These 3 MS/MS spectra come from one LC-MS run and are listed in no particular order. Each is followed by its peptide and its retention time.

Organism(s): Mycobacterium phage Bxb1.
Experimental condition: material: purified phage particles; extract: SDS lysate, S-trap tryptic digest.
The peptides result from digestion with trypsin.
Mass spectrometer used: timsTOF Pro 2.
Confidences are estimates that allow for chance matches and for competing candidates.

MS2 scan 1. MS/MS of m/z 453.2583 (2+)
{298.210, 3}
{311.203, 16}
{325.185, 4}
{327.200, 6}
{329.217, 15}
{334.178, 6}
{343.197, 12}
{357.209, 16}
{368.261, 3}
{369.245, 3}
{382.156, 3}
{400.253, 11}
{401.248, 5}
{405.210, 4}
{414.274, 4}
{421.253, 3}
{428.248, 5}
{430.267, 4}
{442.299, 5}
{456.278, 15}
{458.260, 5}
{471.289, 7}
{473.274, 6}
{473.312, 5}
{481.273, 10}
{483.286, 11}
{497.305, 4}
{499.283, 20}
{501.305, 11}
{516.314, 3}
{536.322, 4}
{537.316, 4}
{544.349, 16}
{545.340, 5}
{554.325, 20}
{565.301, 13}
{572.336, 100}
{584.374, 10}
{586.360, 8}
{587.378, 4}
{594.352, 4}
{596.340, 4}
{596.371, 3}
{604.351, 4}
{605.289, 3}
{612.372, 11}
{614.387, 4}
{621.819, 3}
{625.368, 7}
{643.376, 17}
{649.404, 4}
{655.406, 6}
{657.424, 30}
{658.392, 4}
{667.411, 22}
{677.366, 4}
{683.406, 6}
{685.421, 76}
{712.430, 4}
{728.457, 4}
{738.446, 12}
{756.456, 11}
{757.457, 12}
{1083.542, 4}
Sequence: TKVATAIAM
Conf.: near certain
Fragment assignments:
572.336 → b(6)
685.421 → b(7)
657.424 → a(7)
667.411 → b(7)-H2O
554.325 → b(6)-H2O
357.209 → internal ATAI
311.203 → b(3)-H2O
329.217 → b(3)
738.446 → b(8)-H2O
343.197 → internal VATA
400.253 → b(4)
501.305 → b(5)
756.456 → b(8)
483.286 → b(5)-H2O
334.178 → y(3)
405.210 → y(4)
tR = 25.3 min

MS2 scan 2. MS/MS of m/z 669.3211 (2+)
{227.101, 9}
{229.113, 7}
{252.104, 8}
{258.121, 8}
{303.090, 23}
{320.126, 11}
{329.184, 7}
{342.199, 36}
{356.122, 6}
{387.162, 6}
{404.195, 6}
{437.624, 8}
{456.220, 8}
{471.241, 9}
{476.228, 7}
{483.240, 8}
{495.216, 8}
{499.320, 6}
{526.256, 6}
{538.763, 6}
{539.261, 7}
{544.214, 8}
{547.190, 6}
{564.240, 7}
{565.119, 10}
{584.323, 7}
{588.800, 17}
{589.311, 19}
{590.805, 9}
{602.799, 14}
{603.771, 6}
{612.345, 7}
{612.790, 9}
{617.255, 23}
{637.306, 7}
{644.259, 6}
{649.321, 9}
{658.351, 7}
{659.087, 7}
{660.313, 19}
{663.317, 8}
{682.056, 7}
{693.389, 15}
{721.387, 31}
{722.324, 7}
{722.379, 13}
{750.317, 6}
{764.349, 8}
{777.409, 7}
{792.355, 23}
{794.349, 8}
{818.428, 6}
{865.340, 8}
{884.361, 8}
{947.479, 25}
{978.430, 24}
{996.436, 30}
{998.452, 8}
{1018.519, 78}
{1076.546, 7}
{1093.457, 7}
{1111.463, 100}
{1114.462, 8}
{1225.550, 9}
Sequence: LIDLEHPEAWD
Conf.: near certain
Fragment assignments:
1111.463 → y(9)
1018.519 → b(9)
342.199 → b(3)
721.387 → b(6)
996.436 → y(8)
947.479 → b(8)
978.430 → y(8)-H2O
617.255 → y(5)
660.313 → p-H2O++
693.389 → a(6)
602.799 → b(10)++
320.126 → y(2)
612.790 → y(10)++
471.241 → internal IDLE
227.101 → internal PE
258.121 → internal AW
495.216 → internal DLEH
865.340 → y(7)-H2O
584.323 → b(5)
1093.457 → y(9)-H2O
603.771 → y(10)-H2O++
818.428 → b(7)
387.162 → internal EAW
tR = 40.0 min

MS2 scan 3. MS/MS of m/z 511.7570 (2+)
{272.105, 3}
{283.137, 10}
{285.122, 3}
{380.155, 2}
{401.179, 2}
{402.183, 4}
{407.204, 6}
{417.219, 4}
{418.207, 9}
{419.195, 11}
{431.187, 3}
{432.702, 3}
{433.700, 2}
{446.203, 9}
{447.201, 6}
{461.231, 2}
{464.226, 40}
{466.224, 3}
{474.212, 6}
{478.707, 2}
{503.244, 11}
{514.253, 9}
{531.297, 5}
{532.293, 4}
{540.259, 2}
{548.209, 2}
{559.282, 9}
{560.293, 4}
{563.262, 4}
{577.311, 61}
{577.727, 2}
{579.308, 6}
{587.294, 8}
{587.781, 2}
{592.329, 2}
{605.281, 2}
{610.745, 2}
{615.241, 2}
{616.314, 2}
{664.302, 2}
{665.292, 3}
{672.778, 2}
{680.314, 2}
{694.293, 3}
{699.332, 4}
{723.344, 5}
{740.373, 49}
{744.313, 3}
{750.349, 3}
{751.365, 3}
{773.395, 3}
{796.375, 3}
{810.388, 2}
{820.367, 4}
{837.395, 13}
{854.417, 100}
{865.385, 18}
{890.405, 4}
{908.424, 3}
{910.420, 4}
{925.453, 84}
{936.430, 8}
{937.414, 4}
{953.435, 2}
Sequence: PANYLGTMR
Conf.: near certain
Fragment assignments:
854.417 → y(7)
925.453 → y(8)
577.311 → y(5)
740.373 → y(6)
464.226 → y(4)
837.395 → y(7)-NH3
419.195 → y(7)-NH3++
503.244 → p-NH3++
283.137 → b(3)
418.207 → a(4)
559.282 → b(5)
446.203 → b(4)
407.204 → y(3)
447.201 → y(4)-NH3
723.344 → y(6)-NH3
908.424 → y(8)-NH3
616.314 → b(6)
tR = 23.5 min